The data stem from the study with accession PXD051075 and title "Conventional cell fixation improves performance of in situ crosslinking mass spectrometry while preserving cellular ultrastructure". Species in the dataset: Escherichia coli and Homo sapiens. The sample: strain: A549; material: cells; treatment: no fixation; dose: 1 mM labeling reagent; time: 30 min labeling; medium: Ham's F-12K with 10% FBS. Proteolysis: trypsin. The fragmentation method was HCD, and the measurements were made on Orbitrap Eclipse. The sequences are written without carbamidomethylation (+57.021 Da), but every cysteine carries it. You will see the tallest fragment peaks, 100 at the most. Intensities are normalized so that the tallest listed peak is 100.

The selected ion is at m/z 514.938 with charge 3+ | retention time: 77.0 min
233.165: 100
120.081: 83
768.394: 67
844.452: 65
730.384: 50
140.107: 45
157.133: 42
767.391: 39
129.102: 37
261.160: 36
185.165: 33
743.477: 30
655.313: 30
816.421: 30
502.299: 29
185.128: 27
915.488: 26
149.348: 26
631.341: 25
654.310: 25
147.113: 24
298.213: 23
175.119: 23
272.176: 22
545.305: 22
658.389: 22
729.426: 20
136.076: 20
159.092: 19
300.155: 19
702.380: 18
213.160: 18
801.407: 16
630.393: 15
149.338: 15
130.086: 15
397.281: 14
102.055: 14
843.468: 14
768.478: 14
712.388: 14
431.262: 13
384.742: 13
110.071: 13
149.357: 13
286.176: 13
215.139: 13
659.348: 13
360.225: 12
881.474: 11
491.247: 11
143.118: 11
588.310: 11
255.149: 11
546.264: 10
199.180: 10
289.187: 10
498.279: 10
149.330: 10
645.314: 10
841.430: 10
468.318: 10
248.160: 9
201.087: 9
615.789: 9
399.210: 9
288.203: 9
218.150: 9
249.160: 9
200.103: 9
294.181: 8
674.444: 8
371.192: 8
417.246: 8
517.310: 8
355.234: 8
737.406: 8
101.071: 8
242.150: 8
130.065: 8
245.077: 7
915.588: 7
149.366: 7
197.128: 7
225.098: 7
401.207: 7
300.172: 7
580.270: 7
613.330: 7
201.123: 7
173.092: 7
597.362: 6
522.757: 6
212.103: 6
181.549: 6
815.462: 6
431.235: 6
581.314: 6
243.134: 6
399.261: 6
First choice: IK[+56.0262]VAEDEAEAAAAAK
Match probability: 0.40
Alternative assignments: none of these, probability 0.60
Precursor neutral mass: 1541.792 Da
Assigned peaks:
- y1-H2O, 129.102
- y6, 502.299
- y7, 631.341
- y1, 147.113
- b2, 298.213
- y8, 702.380
- y1-NH3, 130.086
- b3, 397.281
- immonium E, 102.055
- b6, 712.388
- y5, 431.262
- y4, 360.225
- y3, 289.187
- b7, 841.430
- b4, 468.318
- y2, 218.150
- y7-H2O, 613.330
- y2-NH3, 201.123
- b5, 597.362